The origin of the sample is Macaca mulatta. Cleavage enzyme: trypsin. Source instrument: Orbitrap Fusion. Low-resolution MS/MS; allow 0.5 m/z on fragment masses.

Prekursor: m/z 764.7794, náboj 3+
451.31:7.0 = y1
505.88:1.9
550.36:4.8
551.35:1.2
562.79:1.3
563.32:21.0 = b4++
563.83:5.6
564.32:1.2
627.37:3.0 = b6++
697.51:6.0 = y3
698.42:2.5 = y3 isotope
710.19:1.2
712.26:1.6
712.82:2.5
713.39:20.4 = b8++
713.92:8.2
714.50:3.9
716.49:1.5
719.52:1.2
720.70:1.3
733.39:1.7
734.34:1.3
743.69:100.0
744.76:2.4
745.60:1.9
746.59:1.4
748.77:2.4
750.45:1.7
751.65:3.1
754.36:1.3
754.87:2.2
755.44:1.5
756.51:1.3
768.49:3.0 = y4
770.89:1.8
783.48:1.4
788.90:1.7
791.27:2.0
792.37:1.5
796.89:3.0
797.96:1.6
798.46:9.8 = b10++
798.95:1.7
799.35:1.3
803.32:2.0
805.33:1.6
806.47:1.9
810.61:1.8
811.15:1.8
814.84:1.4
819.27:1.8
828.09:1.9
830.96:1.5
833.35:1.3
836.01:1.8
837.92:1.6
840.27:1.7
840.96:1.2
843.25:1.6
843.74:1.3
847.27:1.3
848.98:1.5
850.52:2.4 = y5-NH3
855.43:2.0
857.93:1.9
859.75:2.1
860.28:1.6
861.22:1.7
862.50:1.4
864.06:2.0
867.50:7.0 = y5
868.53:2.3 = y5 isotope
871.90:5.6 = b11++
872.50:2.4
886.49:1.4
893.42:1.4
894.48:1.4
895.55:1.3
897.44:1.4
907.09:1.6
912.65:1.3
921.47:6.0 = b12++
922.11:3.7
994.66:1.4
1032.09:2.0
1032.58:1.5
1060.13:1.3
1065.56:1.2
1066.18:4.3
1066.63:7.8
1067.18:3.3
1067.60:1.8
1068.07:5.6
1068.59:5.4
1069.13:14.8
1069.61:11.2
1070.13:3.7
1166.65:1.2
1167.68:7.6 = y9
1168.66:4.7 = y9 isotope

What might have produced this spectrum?
[TMTpro]-C[Carbamidomethyl]LK[TMTpro]DGAGDVAFVK[TMTpro] (0.99)

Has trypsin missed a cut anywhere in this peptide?
1 in total, after K3.

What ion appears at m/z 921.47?
Peak at m/z 921.47, assigned b12++: the first 12 residues (CLKDGAGDVAFV), charge 2+.

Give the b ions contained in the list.
b4, b6, b8, b10, b11 and b12.

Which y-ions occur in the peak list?
y1, y3, y4, y5 and y9.